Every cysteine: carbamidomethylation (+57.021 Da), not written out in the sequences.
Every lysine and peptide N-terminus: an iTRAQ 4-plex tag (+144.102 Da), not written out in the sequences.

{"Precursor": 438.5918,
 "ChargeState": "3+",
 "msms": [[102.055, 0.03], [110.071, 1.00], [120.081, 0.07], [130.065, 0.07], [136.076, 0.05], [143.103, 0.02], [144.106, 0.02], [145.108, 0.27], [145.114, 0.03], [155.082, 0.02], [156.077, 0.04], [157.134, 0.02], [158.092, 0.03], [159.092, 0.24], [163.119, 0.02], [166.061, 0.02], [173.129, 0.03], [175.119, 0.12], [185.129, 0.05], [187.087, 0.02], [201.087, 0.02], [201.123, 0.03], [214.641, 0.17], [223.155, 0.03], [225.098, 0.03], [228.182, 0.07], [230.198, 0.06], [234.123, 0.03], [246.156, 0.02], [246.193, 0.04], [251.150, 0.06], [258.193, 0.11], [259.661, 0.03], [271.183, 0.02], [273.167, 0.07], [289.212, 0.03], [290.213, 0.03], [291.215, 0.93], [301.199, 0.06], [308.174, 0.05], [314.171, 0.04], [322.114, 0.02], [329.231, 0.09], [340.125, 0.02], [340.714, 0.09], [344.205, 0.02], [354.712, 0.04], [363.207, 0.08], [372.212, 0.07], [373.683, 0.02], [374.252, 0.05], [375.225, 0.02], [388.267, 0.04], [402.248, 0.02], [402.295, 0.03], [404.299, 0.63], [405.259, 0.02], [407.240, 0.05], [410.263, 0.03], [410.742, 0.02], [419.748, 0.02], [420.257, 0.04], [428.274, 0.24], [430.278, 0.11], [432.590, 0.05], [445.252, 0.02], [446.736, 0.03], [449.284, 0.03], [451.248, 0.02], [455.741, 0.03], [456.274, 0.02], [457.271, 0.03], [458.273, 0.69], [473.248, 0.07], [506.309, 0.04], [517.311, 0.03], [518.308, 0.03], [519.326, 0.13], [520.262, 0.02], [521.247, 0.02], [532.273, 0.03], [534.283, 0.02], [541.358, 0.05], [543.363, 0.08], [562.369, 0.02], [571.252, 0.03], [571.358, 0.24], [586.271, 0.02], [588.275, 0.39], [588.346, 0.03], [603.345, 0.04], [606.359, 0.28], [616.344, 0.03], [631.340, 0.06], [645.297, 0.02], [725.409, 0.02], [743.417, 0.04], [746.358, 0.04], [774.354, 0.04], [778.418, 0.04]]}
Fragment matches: imm. E (102.055), imm. H (110.071), whole tag (145.108), internal AE (201.087), internal LH-CO (223.155), internal HS (225.098), a1 (230.198), internal LH (251.150), b1 (258.193), y1 (291.215), internal AEL (314.171), internal HSD-H2O (322.114), b2 (329.231), internal HSD (340.125), b5^2+ (354.712), y5-H2O^2+ (363.207), y5^2+ (372.212), y2 (404.299), y6-H2O^2+ (419.748), a3 (430.278), precursor-H2O^3+ (432.590), b7-H2O^2+ (446.736), b7^2+ (455.741), b3 (458.273), y3 (519.326), a4 (543.363), b4 (571.358), y4-H2O (588.346), y4 (606.359), y5-H2O (725.409), y5 (743.417)
Suggested sequence: LAELHSDLK
Assignment confidence: 0.99
Theoretical neutral mass: 1312.7594 Da | Precursor error: -4.5 ppm | Bonds covered: 8 of 8 | Protein's organism: Mus musculus

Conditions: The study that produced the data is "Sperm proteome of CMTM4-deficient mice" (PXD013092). Material from Mus musculus was analysed. Sample details: material: sperm; itraq mix: Cmtm4 knockout and wild type. The peptides result from digestion with trypsin. Mass spectrometer used: Q Exactive.